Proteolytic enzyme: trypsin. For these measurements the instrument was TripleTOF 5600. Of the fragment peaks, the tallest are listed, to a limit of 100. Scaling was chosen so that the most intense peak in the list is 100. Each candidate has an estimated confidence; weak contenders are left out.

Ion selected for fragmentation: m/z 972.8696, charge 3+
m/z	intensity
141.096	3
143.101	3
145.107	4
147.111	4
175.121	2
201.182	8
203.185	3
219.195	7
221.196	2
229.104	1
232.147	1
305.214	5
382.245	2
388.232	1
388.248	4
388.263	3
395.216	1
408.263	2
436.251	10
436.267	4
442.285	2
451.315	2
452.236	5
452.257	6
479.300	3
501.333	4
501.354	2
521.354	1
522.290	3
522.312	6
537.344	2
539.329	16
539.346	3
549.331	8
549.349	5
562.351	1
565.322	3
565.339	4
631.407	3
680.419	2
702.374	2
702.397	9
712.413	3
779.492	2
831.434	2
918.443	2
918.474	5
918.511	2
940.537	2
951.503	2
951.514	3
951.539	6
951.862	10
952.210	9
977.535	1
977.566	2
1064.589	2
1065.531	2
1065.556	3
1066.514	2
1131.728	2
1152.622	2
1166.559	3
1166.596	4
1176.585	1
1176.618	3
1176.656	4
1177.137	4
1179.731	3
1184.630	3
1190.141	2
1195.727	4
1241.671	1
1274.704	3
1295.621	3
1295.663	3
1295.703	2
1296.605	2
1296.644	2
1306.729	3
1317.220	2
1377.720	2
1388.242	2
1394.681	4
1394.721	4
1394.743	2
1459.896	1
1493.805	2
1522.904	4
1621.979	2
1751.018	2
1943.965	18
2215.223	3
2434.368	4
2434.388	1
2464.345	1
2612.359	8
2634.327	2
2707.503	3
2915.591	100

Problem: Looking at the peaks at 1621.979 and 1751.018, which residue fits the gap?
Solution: The spacing comes out at 129.039. That corresponds to glutamate (E), residue mass 129.043.

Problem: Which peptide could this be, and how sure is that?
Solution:
#1 (+304.21)-MIPTK(+304.21)PM(+15.99)VVETFSEYPPLGR [0.98]

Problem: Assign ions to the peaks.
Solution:
175.121  y_1
305.214  intact tag
408.263  a_1
436.251  b_1
442.285  y_4
522.312  y_5-NH3
539.329  y_5
549.331  b_2
631.407  int. PTK(+304.21)
702.397  y_6
712.413  b_7++
831.434  y_7
918.474  y_8
951.539  prec-CH4SO+++
1065.531  y_9
1166.596  y_10
1179.731  b_5
1184.630  y_18++
1295.621  y_11
1394.681  y_12
1522.904  b_8
1621.979  b_9
1751.018  b_10
2215.223  b_14
2464.345  y_19-NH3

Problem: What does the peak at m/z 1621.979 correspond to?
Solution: m/z 1621.979 = b_9; the first 9 residues (MIPTKPMVV), charge 1+.

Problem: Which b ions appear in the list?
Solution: b1, b2, b5, b7, b8, b9, b10 and b14.